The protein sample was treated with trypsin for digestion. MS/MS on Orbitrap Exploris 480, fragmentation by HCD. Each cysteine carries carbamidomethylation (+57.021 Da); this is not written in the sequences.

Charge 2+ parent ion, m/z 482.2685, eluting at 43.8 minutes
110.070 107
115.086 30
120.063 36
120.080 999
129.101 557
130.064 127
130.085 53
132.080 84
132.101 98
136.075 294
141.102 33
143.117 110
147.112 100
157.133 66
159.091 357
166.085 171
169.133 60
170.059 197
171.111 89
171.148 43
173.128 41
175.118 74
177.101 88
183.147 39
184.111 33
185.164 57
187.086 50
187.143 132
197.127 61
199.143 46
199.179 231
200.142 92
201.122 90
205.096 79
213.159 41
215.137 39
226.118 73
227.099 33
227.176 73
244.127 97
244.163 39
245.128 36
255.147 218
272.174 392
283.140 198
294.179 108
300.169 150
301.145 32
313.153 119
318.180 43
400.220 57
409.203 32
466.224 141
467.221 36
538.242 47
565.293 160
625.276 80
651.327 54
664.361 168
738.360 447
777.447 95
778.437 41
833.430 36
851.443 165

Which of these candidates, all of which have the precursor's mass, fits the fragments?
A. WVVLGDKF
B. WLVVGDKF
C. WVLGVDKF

Answer: B
Number of matched b and y ions: 5 for A, 8 for B and 5 for C.

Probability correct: 99%
Annotation: y1 at 166.09, y2 at 294.18, y3 at 409.20, y4 at 466.22, y5 at 565.29, y6 at 664.36, y7 at 777.45, b2 at 300.17, a2 at 272.17, immonium F at 120.08, immonium W at 159.09